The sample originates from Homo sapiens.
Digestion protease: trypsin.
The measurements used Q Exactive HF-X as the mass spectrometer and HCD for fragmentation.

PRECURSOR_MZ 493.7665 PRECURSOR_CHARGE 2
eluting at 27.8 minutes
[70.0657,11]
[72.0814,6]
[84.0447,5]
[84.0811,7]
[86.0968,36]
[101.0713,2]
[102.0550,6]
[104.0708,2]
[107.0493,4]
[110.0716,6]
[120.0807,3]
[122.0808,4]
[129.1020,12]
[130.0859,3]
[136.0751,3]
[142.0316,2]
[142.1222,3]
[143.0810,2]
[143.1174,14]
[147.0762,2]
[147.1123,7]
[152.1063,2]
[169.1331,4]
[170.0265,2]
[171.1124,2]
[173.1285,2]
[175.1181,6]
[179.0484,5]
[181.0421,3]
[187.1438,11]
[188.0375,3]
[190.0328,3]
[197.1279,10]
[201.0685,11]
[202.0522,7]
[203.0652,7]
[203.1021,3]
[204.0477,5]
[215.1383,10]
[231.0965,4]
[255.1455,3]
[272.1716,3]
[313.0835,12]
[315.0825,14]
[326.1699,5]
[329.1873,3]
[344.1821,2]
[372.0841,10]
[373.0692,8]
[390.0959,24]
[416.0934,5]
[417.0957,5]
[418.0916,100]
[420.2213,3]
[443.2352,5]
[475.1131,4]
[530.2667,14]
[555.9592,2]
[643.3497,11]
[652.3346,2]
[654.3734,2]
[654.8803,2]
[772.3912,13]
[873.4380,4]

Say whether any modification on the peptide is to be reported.
No, there is none to report.

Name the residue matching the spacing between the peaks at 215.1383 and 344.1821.
The observed gap, 129.0438, agrees with the residue mass of glutamate (E), 129.0426.

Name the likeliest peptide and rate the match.
LTELSGNPR
How sure: 99%
Competing matches: none found

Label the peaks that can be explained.
86.10: immonium L/I, 530.27: y5, 772.39: y7, 643.35: y6, 187.14: a2, 70.07: immonium P, 197.13: b2-H2O, 215.14: b2, 175.12: y1, 102.06: immonium E, 326.17: b3-H2O, 443.24: y4, 84.04: immonium E-H2O, 873.44: y8, 272.17: y2, 255.15: y2-NH3, 344.18: b3